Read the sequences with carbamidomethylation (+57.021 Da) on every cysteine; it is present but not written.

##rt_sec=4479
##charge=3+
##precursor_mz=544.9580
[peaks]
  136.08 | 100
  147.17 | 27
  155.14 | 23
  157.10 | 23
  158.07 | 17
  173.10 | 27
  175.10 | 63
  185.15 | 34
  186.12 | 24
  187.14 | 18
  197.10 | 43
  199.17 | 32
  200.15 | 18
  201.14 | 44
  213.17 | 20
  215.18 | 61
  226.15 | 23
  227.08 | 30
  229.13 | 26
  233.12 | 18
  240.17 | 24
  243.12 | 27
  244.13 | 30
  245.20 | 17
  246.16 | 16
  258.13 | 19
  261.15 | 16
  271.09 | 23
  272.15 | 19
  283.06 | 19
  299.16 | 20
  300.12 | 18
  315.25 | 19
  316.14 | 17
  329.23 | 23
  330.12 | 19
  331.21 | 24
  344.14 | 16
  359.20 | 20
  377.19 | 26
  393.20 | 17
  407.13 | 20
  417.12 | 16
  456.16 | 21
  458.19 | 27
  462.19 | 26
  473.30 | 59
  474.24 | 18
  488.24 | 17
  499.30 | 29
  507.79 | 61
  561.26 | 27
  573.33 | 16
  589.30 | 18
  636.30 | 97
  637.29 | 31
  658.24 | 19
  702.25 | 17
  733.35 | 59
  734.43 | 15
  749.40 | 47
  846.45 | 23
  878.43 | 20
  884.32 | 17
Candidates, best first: {"LSKEAEPEIYNAIR": "99%"}
Modified residues: none
Elemental formula: C72H117N19O24
Calculated mass: 1631.8519 Da
Precursor error: +0.2 ppm
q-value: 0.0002
Species: Escherichia coli
Neutral mass: 1631.852 Da
Residues the ladder does not order: L1-S2, A5-E6, A12-I13
Marked peaks: imm(Y) (136.08), y5 (636.30), y1 (175.10), y4 (473.30), y6 (749.40), b2 (201.14), y5 13C (637.29), b9^2+ (499.30), a2 (173.10), b4 (458.19), y1-H2O (157.10), b3 (329.23), y3 (359.20), y7 (878.43), b6 (658.24), y4 13C (474.24), b8 (884.32), y8^2+ (488.24)

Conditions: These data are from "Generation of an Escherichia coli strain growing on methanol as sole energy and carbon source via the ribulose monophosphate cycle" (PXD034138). Sample origin: Escherichia coli. The sample: material: cells. Protease used: trypsin. Instrument of acquisition: Orbitrap Fusion Lumos. The fragment scans are low resolution (about ±0.5 m/z).